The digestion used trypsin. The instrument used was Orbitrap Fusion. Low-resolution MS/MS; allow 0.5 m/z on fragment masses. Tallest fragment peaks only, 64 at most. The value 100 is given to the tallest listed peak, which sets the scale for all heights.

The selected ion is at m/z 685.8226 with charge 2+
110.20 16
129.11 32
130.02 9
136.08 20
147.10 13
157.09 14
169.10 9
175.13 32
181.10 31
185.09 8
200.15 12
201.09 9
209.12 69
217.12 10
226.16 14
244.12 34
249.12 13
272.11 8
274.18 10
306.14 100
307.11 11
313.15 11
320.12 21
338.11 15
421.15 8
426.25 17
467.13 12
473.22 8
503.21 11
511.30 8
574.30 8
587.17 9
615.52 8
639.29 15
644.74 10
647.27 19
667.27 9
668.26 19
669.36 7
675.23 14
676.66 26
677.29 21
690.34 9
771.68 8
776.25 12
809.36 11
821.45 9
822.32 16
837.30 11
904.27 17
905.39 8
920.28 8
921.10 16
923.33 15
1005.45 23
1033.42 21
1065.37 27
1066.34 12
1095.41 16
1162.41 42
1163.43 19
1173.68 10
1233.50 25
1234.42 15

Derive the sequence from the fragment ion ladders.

Neutral mass 1369.631 Da (precursor m/z 685.8226, 2+).

y-ion series, C-terminus onward, starting at 19.018 (water plus a proton):
y1 175.13: +156.11 = R
y2 306.14: +131.01 = M
y3 421.15: +115.01 = D
y5 647.27: +226.12 = a gap that fits E + P, or L/I + L/I (order open)
y6 776.25: +128.98 = E
y7 904.27: +128.02 = K/Q
y8 1033.42: +129.15 = E
y9 1162.41: +128.99 = E
y10 1233.50: +71.09 = A
Delta mass, final y ion to intact peptide (MH+): 137.14 = H

b ladder as read from the N-terminus, with a proton (1.007) as the base:
b2 209.12: +208.11 = a gap that fits A + H (order open)
b3 338.11: +128.99 = E
b4 467.13: +129.02 = E
b? 837.30: +370.17 = a gap, not read here
b? 1065.37: +228.07 = a gap that fits D + L/I, or E + V, or M + P, or N + N (order open)
Delta (MH+ - H2O - last b): 287.26 = a gap that fits M + R, or T + W (order open)

From b 837.30, y 647.27 and the neutral mass: 112.92 = L/I
From b 837.30, y 421.15 and the neutral mass: 113.20 = L/I

It matches HAEEQELLDMR, which is 1369.630 Da by calculation. Telling L from I or K from Q takes more than these masses.

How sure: 99%
Annotated peaks:
157.09 → y(1)-18
175.13 → y(1)
181.10 → a(2)
209.12 → b(2)
306.14 → y(2)
320.12 → b(3)-18
338.11 → b(3)
421.15 → y(3)
467.13 → b(4)
647.27 → y(5)
676.66 → prec-18^2
776.25 → y(6)
837.30 → b(7)
904.27 → y(7)
905.39 → y(7) M+1
1033.42 → y(8)
1065.37 → b(9)
1066.34 → b(9) M+1
1162.41 → y(9)
1163.43 → y(9) M+1
1233.50 → y(10)
1234.42 → y(10) M+1